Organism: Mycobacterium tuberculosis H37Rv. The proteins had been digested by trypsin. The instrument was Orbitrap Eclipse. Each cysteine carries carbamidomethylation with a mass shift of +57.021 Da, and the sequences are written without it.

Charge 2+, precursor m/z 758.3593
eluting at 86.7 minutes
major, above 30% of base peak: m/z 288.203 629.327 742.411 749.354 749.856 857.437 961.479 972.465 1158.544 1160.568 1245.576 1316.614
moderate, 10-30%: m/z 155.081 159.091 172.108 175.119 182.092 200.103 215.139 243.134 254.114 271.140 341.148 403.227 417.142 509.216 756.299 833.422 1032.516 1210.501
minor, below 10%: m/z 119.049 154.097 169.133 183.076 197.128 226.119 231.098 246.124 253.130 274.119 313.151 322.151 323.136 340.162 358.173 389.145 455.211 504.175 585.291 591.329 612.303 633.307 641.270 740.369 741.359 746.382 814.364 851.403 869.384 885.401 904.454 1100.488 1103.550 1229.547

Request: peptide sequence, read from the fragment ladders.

Precursor (2+) at m/z 758.3593: neutral mass 1514.704 Da.

We read the y series from the C-terminus, starting from water plus a proton (19.018):
y1 175.119: +156.101 = R
y2 288.203: +113.084 = L/I
y3 403.227: +115.024 = D
y5 629.327: +226.100 = a mass that would fit E + P
y6 742.411: +113.084 = L/I
y7 857.437: +115.026 = D
y8 972.465: +115.028 = D
y9 1158.544: +186.079 = W
y10 1245.576: +87.032 = S
y11 1316.614: +71.038 = A
Last y ion to MH+: 199.10 = a mass that would fit A + Q

b series (read from the N-terminus; start 1.007, a proton):
b2 200.103: +199.096 = a mass that would fit A + Q
b3 271.140: +71.037 = A
b4 358.173: +87.033 = S

Sequence with mass gaps: [gap 199.096]ASWDDL[gap 226.100]DLR. Mass does not tell L from I, so L stands for either.

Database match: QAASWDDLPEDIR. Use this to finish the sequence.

The gap of 199.096 is QA, calculated 199.096.
The gap of 226.100 is PE, calculated 226.095.
Whole peptide: calculated 1514.700 Da, measured 1514.704.

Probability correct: 99%
Annotation:
* 159.091 = Imm-W
* 172.108 = a2
* 175.119 = y1
* 182.092 = b2-H2O
* 183.076 = b2-NH3
* 200.103 = b2
* 246.124 = int SW-CO
* 253.130 = b3-H2O
* 254.114 = b3-NH3
* 271.140 = b3
* 274.119 = int SW
* 288.203 = y2
* 340.162 = b4-H2O
* 341.148 = b4-NH3
* 358.173 = b4
* 389.145 = int SWD
* 403.227 = y3
* 417.142 = int WDD
* 455.211 = int DLPE
* 504.175 = int SWDD
* 612.303 = y5-NH3
* 629.327 = y5
* 641.270 = b6-H2O
* 742.411 = y6
* 749.354 = precursor-H2O 2+
* 749.856 = precursor-H2O 2+ M+1
* 756.299 = b7-H2O
* 857.437 = y7
* 869.384 = b8-H2O
* 972.465 = y8
* 1158.544 = y9
* 1210.501 = b11-H2O
* 1245.576 = y10
* 1316.614 = y11
Apparently also in the isolation window: ELIGAAGASLTEMPR, charge 2, m/z 758.40; its peaks: b2 243.134, y5 633.307, y7 833.422, y8 904.454, y9 961.479, y10 1032.516, y11 1103.550, y12 1160.568